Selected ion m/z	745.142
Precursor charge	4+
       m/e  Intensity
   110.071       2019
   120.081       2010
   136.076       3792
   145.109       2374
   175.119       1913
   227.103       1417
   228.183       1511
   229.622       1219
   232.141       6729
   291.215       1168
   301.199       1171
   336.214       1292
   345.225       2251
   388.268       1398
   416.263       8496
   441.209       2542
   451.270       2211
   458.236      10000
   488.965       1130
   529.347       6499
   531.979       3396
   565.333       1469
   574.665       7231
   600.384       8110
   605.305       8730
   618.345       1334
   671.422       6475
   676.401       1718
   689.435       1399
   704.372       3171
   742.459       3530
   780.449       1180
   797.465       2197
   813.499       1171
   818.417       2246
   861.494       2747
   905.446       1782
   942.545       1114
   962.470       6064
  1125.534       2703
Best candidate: [iTRAQ4plex]-SLALAAAAEHK[iTRAQ4plex]LEQMYGSNVFPEGR
Match probability: 99%
Modified residues: an iTRAQ 4-plex tag on the N-terminus and an iTRAQ 4-plex tag on K11; Molecular formula: C126[13C]6H209N35[15N]2O39S; Monoisotopic mass: 2976.5371 Da; Matched intensity: 93%; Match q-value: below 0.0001; Protein match: Sperm equatorial segment protein 1 (Spesp1, Q9D5A0); Taxon: Mus musculus
Peaks accounted for:
- H immonium, 110.071
- F immonium, 120.081
- Y immonium, 136.076
- cleaved tag, 145.109
- y1, 175.119
- PE internal, 227.103
- y4++, 229.622
- b1, 232.141
- b2, 345.225
- a3, 388.268
- b3, 416.263
- y4-NH3, 441.209
- b11+++, 451.270
- y4, 458.236
- b12+++, 488.965
- b4, 529.347
- b13+++, 531.979
- b14+++, 574.665
- b5, 600.384
- y5, 605.305
- b15+++, 618.345
- b6, 671.422
- b11++, 676.401
- y6, 704.372
- b7, 742.459
- b13++, 797.465
- b8, 813.499
- y7, 818.417
- b14++, 861.494
- y8, 905.446
- b9, 942.545
- y9, 962.470
- y10, 1125.534

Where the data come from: This sample is of Mus musculus origin. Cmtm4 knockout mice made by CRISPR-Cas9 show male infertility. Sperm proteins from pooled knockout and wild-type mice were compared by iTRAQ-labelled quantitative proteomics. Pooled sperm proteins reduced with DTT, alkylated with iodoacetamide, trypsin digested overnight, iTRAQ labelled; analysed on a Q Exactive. Sample details: material: sperm; itraq mix: Cmtm4 knockout and wild type. Protease used: trypsin. The instrument in this experiment was Q Exactive.